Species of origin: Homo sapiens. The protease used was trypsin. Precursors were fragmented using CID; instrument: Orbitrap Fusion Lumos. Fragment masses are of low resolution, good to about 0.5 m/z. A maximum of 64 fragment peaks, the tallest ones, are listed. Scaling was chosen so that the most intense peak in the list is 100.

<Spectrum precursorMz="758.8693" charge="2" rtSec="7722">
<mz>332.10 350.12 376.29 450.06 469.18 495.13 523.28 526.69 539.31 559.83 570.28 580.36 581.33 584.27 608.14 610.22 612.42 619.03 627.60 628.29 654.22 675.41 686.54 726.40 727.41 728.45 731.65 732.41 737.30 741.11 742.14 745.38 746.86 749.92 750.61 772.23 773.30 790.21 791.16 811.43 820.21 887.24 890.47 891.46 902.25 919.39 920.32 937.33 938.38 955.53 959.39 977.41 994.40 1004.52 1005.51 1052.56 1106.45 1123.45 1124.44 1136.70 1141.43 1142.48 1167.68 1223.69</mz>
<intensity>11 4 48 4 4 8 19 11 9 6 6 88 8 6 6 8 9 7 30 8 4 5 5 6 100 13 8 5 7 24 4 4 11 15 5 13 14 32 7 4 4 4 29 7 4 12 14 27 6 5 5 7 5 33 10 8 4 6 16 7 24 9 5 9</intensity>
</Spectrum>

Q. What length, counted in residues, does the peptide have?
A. It has 10 residues.

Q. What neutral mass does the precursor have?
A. 1515.724 Da, which is the difference m/z − 1.00728 multiplied by 2.

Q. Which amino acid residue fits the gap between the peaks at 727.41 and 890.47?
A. Gap of 163.06 observed, consistent with residue mass 163.06 for tyrosine (Y).

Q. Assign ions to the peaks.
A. y1+ +K[+229.1629] = 376.29, y2+ +F = 523.28, y3+ +G = 580.36, y4+ +F = 727.41, y5+ +Y = 890.47, y6+ +N = 1004.52, y7+ +Y = 1167.68, y7++ = 584.27, b3+ +DFS = 350.12, b6+ +YNY = 790.21, b7+ +F = 937.33, b8+ +G = 994.40, b9+ +F = 1141.43, b3-H2O+ = 332.10, b4-H2O+ = 495.13, b5-NH3+ = 610.22, b6-H2O+ = 772.23, b6-NH3+ = 773.30, b7-H2O+ = 919.39, b7-NH3+ = 920.32, b8-NH3+ = 977.41, b9-H2O+ = 1123.45, b9-NH3+ = 1124.44, parent-H2O++ = 749.92, y3+ 13C = 581.33, y4+ 13C = 728.45, b6+ 13C = 791.16, y5+ 13C = 891.46, b7+ 13C = 938.38, y6+ 13C = 1005.51, b9+ 13C = 1142.48

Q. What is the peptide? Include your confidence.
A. {"DFSYNYFGFK[+229.1629]": "99%"}

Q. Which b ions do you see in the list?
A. b3, b6, b7, b8 and b9.